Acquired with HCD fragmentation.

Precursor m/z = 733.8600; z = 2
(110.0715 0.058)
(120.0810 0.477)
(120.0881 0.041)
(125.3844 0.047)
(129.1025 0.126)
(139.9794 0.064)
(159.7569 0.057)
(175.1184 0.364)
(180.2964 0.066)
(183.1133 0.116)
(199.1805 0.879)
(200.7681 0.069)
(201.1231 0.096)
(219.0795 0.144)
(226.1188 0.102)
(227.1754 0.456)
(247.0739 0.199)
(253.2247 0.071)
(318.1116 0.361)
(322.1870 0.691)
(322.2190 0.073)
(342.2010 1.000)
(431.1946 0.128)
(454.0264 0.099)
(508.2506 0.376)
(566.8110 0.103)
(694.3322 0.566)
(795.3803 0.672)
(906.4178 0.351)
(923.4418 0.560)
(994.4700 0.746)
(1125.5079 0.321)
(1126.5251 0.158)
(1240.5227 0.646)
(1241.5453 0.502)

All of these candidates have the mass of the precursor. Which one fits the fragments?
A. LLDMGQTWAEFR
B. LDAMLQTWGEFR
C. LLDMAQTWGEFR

Chosen: C (LLDMAQTWGEFR). Number of matched b and y ions: 7 for A, 7 for B and 11 for C.

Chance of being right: 99%
Peak assignments:
Imm-F: 120.0810
y(1): 175.1184
a(2): 199.1805
int. DM-CO: 219.0795
b(2): 227.1754
int. DM: 247.0739
int. DMA: 318.1116
y(2): 322.1870
b(3): 342.2010
int. LDMA: 431.1946
y(4): 508.2506
y(5): 694.3322
y(6): 795.3803
y(7)-NH3: 906.4178
y(7): 923.4418
y(8): 994.4700
y(9): 1125.5079
y(10): 1240.5227